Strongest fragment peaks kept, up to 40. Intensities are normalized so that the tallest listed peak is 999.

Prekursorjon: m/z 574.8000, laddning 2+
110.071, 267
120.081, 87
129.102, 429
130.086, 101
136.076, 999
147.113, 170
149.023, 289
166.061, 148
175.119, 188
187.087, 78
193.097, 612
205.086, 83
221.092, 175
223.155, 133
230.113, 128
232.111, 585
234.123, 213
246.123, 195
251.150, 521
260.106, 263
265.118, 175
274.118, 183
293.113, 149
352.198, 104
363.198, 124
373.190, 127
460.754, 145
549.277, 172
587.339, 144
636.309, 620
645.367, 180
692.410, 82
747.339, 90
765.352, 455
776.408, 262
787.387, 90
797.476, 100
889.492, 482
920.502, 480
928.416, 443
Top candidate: C(cam)VLMLQQTR
Reliability: 99%
Theoretical neutral mass: 1147.5842 Da
Error: +1.1 ppm
Explained intensity: 20%
Bond coverage: 4 of 8
Source protein: RNA helicase (A0A0F7SVN7)
Location: 1746-1754
Neutral mass: 1147.585 Da
Residues whose order the peaks leave open: C1-V2, L5-T8
Fragment matches: 175.119 y1, 232.111 a2, 260.106 b2, 373.190 b3, 645.367 y5, 776.408 y6, 889.492 y7
Likely also present: GYYESWTSR, 2+, precursor 574.76. Ions: 221.092 b2, 363.198 y3, 549.277 y4, 636.309 y5, 765.352 y6, 928.416 y7

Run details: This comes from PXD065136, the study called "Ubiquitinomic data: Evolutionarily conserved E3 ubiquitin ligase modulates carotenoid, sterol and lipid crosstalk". The sample was prepared from Phaffia rhodozyma. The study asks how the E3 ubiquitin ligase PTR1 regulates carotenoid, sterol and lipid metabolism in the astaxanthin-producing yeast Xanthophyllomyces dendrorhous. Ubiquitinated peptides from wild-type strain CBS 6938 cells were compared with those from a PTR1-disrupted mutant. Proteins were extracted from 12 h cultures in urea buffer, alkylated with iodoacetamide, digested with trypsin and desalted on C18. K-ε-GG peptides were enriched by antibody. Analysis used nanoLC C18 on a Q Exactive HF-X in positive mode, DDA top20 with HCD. The sample: strain: CBS 6938; material: cells; time: 12 h culture; extract: K-ε-GG ubiquitin remnant peptide enrichment. Proteins were subjected to digestion with trypsin. Instrument: Q Exactive HF-X; fragmentation: HCD.